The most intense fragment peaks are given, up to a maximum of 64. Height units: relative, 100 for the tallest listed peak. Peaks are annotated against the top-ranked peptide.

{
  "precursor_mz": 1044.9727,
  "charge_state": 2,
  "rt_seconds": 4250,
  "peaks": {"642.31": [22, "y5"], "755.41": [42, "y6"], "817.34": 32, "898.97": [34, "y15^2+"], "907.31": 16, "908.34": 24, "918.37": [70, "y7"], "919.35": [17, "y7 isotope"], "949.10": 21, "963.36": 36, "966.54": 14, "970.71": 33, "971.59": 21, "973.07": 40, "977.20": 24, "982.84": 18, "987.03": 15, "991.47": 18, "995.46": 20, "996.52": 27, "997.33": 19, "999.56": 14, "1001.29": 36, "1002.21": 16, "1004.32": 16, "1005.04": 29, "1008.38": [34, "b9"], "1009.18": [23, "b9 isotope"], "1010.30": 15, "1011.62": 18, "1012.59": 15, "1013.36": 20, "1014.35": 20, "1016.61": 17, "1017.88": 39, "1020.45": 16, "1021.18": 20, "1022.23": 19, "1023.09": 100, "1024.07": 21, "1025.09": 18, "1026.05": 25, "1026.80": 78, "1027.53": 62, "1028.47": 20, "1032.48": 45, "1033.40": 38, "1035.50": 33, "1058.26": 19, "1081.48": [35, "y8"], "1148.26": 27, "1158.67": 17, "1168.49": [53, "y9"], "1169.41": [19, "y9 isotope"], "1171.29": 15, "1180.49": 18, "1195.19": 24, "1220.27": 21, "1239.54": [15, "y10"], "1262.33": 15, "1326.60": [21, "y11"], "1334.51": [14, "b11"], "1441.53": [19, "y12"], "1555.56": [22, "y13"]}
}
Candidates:
1) EYQLNDSASYYLNDLDR[+10.0083]: almost certain, 99%
Theoretical neutral mass: 2087.9311 Da
Precursor error: -0.1 ppm
Share of listed intensity explained: 26%
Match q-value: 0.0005
Precursor neutral mass: 2087.931 Da
Order not fixed by the main ion series: E1-Y2, Q3-L4, N13-R17

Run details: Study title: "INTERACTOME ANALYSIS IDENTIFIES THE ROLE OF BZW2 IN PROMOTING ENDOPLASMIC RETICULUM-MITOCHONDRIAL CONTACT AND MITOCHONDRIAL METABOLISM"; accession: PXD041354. The sample was taken from Homo sapiens. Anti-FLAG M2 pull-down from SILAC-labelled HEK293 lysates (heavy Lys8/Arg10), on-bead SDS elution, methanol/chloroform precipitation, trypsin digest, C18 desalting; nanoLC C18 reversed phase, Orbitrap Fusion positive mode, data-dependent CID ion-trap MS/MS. Sample details: strain: HEK293; material: cells; genotype: stable BZW2 expression; extract: anti-FLAG immunoprecipitation. Proteolytic enzyme: trypsin. Tandem mass spectra were obtained on Orbitrap Fusion by means of CID fragmentation. Fragment m/z values are accurate only to about 0.5.